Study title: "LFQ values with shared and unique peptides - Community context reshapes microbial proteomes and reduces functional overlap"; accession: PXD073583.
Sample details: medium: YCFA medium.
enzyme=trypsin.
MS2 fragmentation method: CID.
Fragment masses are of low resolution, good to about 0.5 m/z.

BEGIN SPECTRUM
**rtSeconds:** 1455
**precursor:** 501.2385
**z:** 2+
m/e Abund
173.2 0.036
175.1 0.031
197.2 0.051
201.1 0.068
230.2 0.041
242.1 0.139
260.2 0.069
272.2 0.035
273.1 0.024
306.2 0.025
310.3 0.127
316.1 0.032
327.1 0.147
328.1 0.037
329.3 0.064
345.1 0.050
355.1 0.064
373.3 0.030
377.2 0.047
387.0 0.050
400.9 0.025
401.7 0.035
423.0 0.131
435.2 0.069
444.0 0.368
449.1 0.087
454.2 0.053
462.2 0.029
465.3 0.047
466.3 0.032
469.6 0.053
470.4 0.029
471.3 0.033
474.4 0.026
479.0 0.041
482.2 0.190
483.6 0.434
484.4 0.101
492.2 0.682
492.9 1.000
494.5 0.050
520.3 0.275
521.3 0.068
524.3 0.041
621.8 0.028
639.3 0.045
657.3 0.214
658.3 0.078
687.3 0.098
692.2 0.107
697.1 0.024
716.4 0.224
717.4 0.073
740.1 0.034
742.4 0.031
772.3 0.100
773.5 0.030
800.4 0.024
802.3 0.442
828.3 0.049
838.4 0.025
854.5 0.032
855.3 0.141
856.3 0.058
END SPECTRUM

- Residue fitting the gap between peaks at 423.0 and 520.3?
  Measured gap 97.3 versus residue mass 97.1: a match to proline (P).

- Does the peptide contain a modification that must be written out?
  No reportable modification.

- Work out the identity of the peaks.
  b2: 230.2
y2: 310.3
b3-H2O: 327.1
b3: 345.1
y3: 423.0
y7++: 444.0
a4: 454.2
b4: 482.2
precursor-H2O++: 492.2
y4: 520.3
y4 M+1: 521.3
y5-H2O: 639.3
y5: 657.3
y5 M+1: 658.3
b6: 692.2
y6: 772.3
y6 M+1: 773.5
b7: 855.3
b7 M+1: 856.3

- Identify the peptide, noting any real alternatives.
  DNDHPIYK
Estimated probability: 99%
Not ruled out: -

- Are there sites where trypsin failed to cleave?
  Zero missed sites.

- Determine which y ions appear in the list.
  y2, y3, y4, y5, y6 and y7.

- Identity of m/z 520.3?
  m/z 520.3, ion y4, the last 4 residues (PIYK), charge 1+.